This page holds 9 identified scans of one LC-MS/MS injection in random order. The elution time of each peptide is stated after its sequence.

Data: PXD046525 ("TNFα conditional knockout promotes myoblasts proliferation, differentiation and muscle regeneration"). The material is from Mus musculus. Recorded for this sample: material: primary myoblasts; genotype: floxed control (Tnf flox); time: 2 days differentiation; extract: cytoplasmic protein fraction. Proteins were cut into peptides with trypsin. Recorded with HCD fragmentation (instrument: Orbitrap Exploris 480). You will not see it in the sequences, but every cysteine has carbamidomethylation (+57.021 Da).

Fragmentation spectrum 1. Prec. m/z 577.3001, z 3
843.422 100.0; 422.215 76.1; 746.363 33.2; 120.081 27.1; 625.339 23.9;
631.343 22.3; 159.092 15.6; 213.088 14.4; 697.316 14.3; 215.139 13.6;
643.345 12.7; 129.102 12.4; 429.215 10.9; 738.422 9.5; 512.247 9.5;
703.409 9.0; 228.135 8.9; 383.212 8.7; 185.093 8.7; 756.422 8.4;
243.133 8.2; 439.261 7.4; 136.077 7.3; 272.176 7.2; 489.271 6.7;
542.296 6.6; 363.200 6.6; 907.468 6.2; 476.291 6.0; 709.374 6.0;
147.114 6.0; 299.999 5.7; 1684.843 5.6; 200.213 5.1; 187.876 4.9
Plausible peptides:
1) LEWLTLMPDAANLDK 99%
Identified fragments:
147.114,y(1)+
489.271,y(4)+
631.343,y(6)+
746.363,y(7)+
843.422,y(8)+
422.215,y(8)++
243.133,b(2)+
429.215,b(3)+
542.296,b(4)+
643.345,b(5)+
756.422,b(6)+
129.102,y(1)-H2O+
625.339,b(5)-H2O+
738.422,b(6)-H2O+
215.139,a(2)+
185.093,PD-CO internal
213.088,PD internal
228.135,NL internal
159.092,immonium W
tR = 86.2 min

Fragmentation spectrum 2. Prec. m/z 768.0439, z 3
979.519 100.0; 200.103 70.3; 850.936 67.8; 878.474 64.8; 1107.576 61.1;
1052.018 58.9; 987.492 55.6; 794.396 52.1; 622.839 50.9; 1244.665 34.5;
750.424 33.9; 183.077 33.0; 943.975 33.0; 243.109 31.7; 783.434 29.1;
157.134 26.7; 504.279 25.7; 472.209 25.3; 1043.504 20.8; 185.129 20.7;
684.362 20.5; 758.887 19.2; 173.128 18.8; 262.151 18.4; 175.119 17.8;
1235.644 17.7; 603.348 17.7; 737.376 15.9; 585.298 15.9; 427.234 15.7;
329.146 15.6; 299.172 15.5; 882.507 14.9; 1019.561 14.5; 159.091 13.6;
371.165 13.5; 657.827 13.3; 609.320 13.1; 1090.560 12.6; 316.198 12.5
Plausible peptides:
1) AQESWLNNDPQHVVVIHCR 99%
Identified fragments:
175.119,y(1)+
472.209,y(3)+
585.298,y(4)+
684.362,y(5)+
783.434,y(6)+
882.507,y(7)+
1019.561,y(8)+
1244.665,y(10)+
622.839,y(10)++
737.376,y(12)++
794.396,y(13)++
850.936,y(14)++
943.975,y(15)++
987.492,y(16)++
1052.018,y(17)++
200.103,b(2)+
329.146,b(3)+
1043.504,y(17)-NH3++
183.077,b(2)-NH3+
159.091,immonium W
Likely co-fragmented peptide: AINQQTGAFVEISR (2+, m/z 767.41): b(2)+ 185.129, y(2)+ 262.151, b(3)+ 299.172, b(4)+ 427.234, y(4)+ 504.279, y(5)+ 603.348, y(8)+ 878.474, y(9)+ 979.519, y(10)+ 1107.576, y(11)+ 1235.644
tR = 44.7 min

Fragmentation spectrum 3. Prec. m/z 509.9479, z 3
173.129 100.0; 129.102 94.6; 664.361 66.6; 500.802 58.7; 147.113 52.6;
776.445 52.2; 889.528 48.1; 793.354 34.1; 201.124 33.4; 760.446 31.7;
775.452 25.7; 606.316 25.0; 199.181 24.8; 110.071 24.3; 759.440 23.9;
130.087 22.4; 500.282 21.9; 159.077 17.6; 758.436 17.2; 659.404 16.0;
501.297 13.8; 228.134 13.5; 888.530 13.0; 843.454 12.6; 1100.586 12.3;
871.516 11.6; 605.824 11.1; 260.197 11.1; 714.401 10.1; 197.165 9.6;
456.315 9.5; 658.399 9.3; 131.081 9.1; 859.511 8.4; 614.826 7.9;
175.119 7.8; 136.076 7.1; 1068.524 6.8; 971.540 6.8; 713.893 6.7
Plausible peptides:
1) TVVQEKEEEPVIK 99%
Identified fragments:
147.113,y(1)+
260.197,y(2)+
456.315,y(4)+
714.401,y(6)+
843.454,y(7)+
971.540,y(8)+
1100.586,y(9)+
614.826,y(10)++
664.361,y(11)++
713.893,y(12)++
201.124,b(2)+
129.102,y(1)-H2O+
130.087,y(1)-NH3+
605.824,y(10)-H2O++
606.316,y(10)-NH3++
173.129,a(2)+
tR = 19.3 min

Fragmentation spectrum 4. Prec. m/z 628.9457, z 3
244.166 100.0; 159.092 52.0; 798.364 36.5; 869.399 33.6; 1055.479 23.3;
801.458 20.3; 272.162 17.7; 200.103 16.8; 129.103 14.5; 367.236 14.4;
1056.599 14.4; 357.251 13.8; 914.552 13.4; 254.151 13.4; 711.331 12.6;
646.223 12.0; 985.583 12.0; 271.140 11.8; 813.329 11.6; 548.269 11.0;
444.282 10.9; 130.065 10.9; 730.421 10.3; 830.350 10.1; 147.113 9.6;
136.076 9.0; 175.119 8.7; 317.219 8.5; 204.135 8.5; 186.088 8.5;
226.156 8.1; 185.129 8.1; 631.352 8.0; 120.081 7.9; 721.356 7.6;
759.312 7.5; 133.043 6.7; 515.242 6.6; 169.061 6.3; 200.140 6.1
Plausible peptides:
1) GQCGENLAWASYDQTGK 99%
Identified fragments:
147.113,y(1)+
204.135,y(2)+
548.269,y(5)+
711.331,y(6)+
798.364,y(7)+
869.399,y(8)+
1055.479,y(9)+
186.088,b(2)+
646.223,b(6)+
759.312,b(7)+
830.350,b(8)+
129.103,y(1)-H2O+
169.061,b(2)-NH3+
813.329,b(8)-NH3+
185.129,LA internal
133.043,immonium C(cam)
136.076,immonium Y
159.092,immonium W
Likely co-fragmented peptide: AQAALAVNISAAR (2+, m/z 628.36): y(1)+ 175.119, b(2)+ 200.103, b(3)+ 271.140, y(6)+ 631.352, y(7)+ 730.421, y(8)+ 801.458, y(10)+ 985.583
tR = 42.2 min

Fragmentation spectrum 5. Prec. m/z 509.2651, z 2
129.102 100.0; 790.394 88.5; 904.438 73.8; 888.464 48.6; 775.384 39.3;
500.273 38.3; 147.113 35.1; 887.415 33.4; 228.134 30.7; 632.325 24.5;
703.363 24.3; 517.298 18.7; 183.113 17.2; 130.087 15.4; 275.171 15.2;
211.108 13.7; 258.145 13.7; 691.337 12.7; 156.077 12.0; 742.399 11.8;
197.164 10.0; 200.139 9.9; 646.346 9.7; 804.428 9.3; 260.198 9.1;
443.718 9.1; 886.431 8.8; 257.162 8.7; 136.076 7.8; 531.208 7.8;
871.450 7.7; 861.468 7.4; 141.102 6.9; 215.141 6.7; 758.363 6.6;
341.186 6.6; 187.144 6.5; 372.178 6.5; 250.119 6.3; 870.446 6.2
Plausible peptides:
1) INSADQEIK 99%
Identified fragments:
147.113,y(1)+
260.198,y(2)+
517.298,y(4)+
632.325,y(5)+
703.363,y(6)+
790.394,y(7)+
904.438,y(8)+
228.134,b(2)+
129.102,y(1)-H2O+
130.087,y(1)-NH3+
500.273,y(4)-NH3+
886.431,y(8)-H2O+
887.415,y(8)-NH3+
443.718,y(8)-H2O++
211.108,b(2)-NH3+
200.139,a(2)+
tR = 11.0 min

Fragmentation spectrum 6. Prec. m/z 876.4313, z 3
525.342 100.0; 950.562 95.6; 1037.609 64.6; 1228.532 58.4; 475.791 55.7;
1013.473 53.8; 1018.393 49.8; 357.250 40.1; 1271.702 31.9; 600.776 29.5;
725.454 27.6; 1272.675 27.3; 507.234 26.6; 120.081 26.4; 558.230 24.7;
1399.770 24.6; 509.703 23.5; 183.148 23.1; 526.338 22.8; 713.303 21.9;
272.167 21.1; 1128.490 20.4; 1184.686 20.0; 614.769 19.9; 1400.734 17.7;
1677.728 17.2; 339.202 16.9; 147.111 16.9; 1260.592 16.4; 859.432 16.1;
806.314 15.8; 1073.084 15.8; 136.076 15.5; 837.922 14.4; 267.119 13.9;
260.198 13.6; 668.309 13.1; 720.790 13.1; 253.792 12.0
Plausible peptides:
1) M(ox)TEQHYPDPIQSFSPQSIPAPLK 99%
Identified fragments:
147.111,y(1)+
260.198,y(2)+
357.250,y(3)+
525.342,y(5)+
725.454,y(7)+
950.562,y(9)+
475.791,y(9)++
1037.609,y(10)+
1184.686,y(11)+
1271.702,y(12)+
1399.770,y(13)+
806.314,b(6)+
1018.393,b(8)+
509.703,b(8)++
558.230,b(9)++
1228.532,b(10)+
614.769,b(10)++
1677.728,b(14)+
713.303,b(12)-H2O++
339.202,PIQ internal
120.081,immonium F
136.076,immonium Y
tR = 73.4 min

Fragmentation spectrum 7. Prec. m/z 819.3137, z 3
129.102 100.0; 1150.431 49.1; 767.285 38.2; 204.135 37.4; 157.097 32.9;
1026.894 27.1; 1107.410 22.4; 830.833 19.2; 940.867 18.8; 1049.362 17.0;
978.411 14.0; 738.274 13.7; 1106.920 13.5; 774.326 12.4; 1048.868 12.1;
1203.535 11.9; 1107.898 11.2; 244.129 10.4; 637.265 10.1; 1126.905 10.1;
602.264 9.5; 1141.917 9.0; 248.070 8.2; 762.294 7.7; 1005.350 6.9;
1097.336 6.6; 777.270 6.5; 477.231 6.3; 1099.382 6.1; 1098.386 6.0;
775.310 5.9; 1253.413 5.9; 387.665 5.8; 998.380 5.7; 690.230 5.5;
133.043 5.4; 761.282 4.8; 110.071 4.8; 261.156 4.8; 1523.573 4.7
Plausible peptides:
1) GVSCGDGYHCCPQGFHCSADGK 99%
Identified fragments:
204.135,y(2)+
477.231,y(5)+
637.265,y(6)+
774.326,y(7)+
387.665,y(7)++
978.411,y(9)+
1203.535,y(11)+
602.264,y(11)++
1523.573,y(13)+
762.294,y(13)++
830.833,y(14)++
940.867,y(16)++
998.380,y(17)++
1026.894,y(18)++
1106.920,y(19)++
738.274,y(19)+++
1150.431,y(20)++
767.285,y(20)+++
157.097,b(2)+
244.129,b(3)+
1253.413,b(11)+
1126.905,b(20)++
1098.386,y(19)-NH3++
1141.917,y(20)-NH3++
129.102,a(2)+
248.070,SC internal
110.071,immonium H
133.043,immonium C(cam)
tR = 15.2 min

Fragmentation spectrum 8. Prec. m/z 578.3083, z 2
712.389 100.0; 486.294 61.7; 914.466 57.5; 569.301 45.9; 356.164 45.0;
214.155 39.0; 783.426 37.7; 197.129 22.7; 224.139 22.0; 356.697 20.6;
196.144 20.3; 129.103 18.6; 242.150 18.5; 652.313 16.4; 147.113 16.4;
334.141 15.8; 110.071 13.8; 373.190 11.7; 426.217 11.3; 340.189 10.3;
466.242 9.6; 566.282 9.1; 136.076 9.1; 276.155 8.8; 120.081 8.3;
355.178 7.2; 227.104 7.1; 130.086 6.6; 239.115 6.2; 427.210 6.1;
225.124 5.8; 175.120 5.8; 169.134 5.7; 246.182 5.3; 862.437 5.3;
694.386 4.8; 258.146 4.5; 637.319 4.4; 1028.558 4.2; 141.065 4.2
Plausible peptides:
1) QLMAPEPLEK 99%
Identified fragments:
147.113,y(1)+
276.155,y(2)+
486.294,y(4)+
712.389,y(6)+
356.697,y(6)++
783.426,y(7)+
914.466,y(8)+
242.150,b(2)+
373.190,b(3)+
129.103,y(1)-H2O+
130.086,y(1)-NH3+
258.146,y(2)-H2O+
224.139,b(2)-H2O+
225.124,b(2)-NH3+
355.178,b(3)-H2O+
356.164,b(3)-NH3+
426.217,b(4)-H2O+
652.313,b(6)-H2O+
214.155,a(2)+
569.301,prec-H2O++
227.104,PE internal
340.189,EPL internal
566.282,PEPLE internal
tR = 40.0 min

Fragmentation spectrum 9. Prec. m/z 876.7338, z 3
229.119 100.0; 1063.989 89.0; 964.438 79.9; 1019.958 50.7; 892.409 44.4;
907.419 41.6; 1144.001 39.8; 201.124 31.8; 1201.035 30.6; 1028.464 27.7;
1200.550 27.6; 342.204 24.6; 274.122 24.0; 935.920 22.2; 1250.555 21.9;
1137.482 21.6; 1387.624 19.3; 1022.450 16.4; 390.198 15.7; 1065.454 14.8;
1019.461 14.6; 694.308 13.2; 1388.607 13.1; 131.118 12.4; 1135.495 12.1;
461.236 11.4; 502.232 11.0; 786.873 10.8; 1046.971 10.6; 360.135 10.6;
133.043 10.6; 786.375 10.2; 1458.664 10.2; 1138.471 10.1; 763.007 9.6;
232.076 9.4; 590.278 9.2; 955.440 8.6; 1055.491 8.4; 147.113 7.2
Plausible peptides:
1) VELCAQGSPDLAHLDDGPYEAGGEK 99%
Identified fragments:
147.113,y(1)+
390.198,y(4)+
461.236,y(5)+
590.278,y(6)+
907.419,y(9)+
1022.450,y(10)+
1137.482,y(11)+
1250.555,y(12)+
1387.624,y(13)+
694.308,y(13)++
1458.664,y(14)+
786.375,y(15)++
892.409,y(17)++
935.920,y(18)++
964.438,y(19)++
1028.464,y(20)++
1063.989,y(21)++
1144.001,y(22)++
763.007,y(22)+++
1200.550,y(23)++
229.119,b(2)+
342.204,b(3)+
502.232,b(4)+
1019.958,b(19)++
955.440,y(19)-H2O++
1019.461,y(20)-H2O++
1055.491,y(21)-NH3++
1135.495,y(22)-NH3++
201.124,a(2)+
232.076,CA internal
274.122,LC internal
360.135,CAQ internal
133.043,immonium C(cam)
786.873,y(15)++ M+1
tR = 53.4 min